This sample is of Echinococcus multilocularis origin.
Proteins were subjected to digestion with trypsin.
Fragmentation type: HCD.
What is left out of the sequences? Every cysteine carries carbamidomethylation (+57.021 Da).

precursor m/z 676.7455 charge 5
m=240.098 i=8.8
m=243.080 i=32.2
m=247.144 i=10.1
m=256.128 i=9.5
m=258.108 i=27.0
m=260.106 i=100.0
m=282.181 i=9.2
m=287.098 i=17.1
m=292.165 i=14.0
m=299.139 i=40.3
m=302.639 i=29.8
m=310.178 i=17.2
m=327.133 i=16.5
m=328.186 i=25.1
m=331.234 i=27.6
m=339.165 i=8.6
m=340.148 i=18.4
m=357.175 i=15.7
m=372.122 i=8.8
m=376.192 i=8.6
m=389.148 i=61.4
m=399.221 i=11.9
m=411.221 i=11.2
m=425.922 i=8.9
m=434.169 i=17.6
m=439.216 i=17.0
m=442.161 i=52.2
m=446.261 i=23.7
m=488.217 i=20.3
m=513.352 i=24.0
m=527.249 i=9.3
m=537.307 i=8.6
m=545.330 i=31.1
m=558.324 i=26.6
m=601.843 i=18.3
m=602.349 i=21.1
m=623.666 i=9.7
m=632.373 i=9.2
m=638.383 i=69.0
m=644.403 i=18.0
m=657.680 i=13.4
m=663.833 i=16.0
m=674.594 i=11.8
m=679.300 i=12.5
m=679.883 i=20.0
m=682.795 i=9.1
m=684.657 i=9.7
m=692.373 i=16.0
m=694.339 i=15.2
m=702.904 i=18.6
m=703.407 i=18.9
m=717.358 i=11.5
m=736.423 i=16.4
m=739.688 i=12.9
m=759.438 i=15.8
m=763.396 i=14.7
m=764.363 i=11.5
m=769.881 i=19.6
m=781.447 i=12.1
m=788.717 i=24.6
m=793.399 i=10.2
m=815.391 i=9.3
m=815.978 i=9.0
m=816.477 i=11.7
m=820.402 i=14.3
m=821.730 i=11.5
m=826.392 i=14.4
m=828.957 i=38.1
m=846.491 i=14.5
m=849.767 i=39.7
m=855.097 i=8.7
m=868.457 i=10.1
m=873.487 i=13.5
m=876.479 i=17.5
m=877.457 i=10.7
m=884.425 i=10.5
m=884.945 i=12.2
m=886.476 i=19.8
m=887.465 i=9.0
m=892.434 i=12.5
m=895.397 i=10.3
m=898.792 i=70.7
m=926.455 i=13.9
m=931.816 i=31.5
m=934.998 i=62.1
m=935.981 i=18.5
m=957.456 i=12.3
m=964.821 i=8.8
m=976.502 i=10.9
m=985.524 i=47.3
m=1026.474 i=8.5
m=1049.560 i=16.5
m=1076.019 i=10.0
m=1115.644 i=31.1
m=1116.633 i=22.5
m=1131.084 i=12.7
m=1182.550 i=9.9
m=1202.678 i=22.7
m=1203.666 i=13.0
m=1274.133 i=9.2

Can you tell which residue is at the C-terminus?
Lysine [K].

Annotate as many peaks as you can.
  260.106 b2
  898.792 y24(3+)
  934.998 y17(2+)
  389.148 b3
  985.524 y18(2+)
  849.767 y23(3+)
  828.957 y15(2+)
  243.080 b2-NH3
  931.816 y25(3+)
  545.330 y5
  331.234 y3
  328.186 internal EVV
  446.261 y4
  488.217 b4
  886.476 y16(2+)
  644.403 y6
  434.169 internal FGND
  310.178 internal EVV-H2O
  287.098 internal GND
  1049.560 y19(2+)
  357.175 internal QEV
  1131.084 y20(2+)
  781.447 y7
  399.221 internal VDLA
  976.502 y18-H2O(2+)
  877.457 y16-H2O(2+)
  623.666 y17(3+)
  1274.133 y23(2+)
  372.122 b3-NH3
  964.821 y26(3+)
  339.165 internal QEV-H2O
  1026.474 b19(2+)

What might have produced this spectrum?
MQEVVVFGNDYKTPDGTGIRDYIHVVDLAK
Chance of being right: 99%
Another precursor seems to contribute: YYDILGVSPTATLSEIRK (3+, m/z 676.04): b2 327.133, b3 442.161, y5 632.373, y10 1115.644, y11 1202.678